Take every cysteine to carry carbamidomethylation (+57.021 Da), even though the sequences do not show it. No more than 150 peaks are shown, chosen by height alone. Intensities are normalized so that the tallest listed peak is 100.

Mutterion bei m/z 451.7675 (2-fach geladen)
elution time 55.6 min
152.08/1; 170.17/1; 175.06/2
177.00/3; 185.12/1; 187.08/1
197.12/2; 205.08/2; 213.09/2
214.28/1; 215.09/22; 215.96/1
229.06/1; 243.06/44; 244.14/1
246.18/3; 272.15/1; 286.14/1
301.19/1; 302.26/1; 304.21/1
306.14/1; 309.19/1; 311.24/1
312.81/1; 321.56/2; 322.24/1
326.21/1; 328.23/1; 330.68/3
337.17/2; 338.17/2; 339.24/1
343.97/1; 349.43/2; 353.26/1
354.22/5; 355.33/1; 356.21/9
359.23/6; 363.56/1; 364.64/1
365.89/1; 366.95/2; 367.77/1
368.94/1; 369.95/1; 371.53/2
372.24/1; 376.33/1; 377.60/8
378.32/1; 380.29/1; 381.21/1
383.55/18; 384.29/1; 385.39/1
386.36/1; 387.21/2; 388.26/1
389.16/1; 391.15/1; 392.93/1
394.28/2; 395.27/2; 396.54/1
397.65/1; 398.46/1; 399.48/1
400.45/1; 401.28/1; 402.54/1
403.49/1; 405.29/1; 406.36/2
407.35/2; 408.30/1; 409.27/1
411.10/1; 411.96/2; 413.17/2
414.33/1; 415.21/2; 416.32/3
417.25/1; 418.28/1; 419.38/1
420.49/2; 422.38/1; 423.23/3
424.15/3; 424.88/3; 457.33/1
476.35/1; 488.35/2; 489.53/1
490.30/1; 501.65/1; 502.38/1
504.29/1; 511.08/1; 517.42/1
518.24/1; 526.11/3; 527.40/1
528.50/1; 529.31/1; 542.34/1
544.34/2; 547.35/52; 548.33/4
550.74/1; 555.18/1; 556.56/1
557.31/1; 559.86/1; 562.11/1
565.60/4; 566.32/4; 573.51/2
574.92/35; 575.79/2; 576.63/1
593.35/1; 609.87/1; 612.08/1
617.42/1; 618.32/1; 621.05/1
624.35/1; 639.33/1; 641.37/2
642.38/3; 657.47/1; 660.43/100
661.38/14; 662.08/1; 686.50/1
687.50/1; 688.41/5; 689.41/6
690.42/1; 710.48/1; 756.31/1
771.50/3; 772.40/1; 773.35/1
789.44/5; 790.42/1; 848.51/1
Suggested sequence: LEITSIAR
Match confidence: 99%
Mods: none
Elemental formula: C39H71N11O13
Calculated monoisotopic mass: 901.5233 Da
Intensity explained: 53%
Bond coverage: 5 of 7
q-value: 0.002
Precursor neutral mass: 901.520 Da
Termini: one end was not made by the enzyme
Order not fixed by the main ion series: T4-S5, A7-R8
Annotated peaks: 660.43 is y6, 547.35 is y5, 243.06 is b2, 215.09 is a2, 661.38 is y6 isotope, 356.21 is b3, 359.23 is y3, 789.44 is y7, 548.33 is y5 isotope, 642.38 is y6-18, 330.68 is y6^2+, 771.50 is y7-18, 246.18 is y2, 790.42 is y7 isotope, 772.40 is y7-18 isotope

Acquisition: The study covers Mesomycoplasma hyopneumoniae 232 and Mycoplasma feriruminatoris. The sample: strain: 232; material: cells; medium: Hayflick medium without glucose with 0.5% sodium pyruvate; time: 48 h growth. Protein cleavage by trypsin. MS/MS on LTQ Orbitrap Velos, fragmentation by CID. MS2 resolution: low (0.5 m/z tolerance).